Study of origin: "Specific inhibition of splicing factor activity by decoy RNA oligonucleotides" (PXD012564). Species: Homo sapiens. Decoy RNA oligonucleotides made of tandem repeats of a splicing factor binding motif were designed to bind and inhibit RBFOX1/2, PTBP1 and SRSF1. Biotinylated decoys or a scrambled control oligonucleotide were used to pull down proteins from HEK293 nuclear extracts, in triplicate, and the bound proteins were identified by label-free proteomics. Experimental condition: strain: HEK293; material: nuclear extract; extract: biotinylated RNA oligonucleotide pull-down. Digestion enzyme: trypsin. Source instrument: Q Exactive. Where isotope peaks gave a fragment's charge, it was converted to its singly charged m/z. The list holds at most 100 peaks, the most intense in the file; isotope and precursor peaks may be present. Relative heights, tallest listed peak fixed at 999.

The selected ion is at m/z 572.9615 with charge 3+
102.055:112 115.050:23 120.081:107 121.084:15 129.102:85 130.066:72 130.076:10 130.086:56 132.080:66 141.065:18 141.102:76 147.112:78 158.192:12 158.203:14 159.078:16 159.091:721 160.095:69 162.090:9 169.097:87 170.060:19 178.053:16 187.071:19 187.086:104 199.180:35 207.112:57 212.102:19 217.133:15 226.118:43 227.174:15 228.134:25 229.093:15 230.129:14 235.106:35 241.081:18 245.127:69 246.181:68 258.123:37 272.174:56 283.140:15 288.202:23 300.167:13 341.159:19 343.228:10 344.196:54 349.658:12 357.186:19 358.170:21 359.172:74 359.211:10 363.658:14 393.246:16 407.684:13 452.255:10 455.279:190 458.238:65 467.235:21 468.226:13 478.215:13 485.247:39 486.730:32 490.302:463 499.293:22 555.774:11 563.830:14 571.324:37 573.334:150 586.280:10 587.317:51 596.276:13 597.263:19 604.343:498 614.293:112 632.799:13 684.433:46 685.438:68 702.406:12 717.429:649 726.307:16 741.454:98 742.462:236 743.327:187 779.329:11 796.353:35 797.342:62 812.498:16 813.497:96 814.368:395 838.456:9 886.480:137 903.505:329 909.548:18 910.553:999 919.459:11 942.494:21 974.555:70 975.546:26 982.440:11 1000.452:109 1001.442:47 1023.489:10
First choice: GGNKQEEAWINPFVK
Certainty: 0.99
Monoisotopic mass: 1715.8631 Da | Precursor mass error: -0.3 ppm | Explained intensity: 62% | Bonds covered: 13 of 14 | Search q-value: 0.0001 | Protein's organism: Homo sapiens | Observed mass: 1715.863 Da
Ions assigned: immonium E 102.055 | b2 115.050 | immonium F 120.081 | immonium F M+1 121.084 | y1-18 129.102 | y1-17 130.086 | y1 147.112 | immonium W 159.091 | immonium W M+1 160.095 | int NP 212.102 | int PF-28 217.133 | int IN 228.134 | b3 229.093 | int AW-28 230.129 | int PF 245.127 | y2 246.181 | int AW 258.123 | int GNK 300.167 | int PFV 344.196 | b4 357.186 | int NPF 359.172 | y6^2+ 359.211 | b7-17^2+ 363.658 | y3 393.246 | b8^2+ 407.684 | y7^2+ 452.255 | int NPFV 458.238 | b5-18 467.235 | b5-17 468.226 | b5 485.247 | y4 490.302 | y5-17 587.317 | b6-18 596.276 | b6-17 597.263 | y5 604.343 | b6 614.293 | y6 717.429 | b7-17 726.307 | b7 743.327 | b8-18 796.353 | b8-17 797.342 | b8 814.368 | y7-17 886.480 | y7 903.505 | y8 974.555 | b9-18 982.440 | b9 1000.452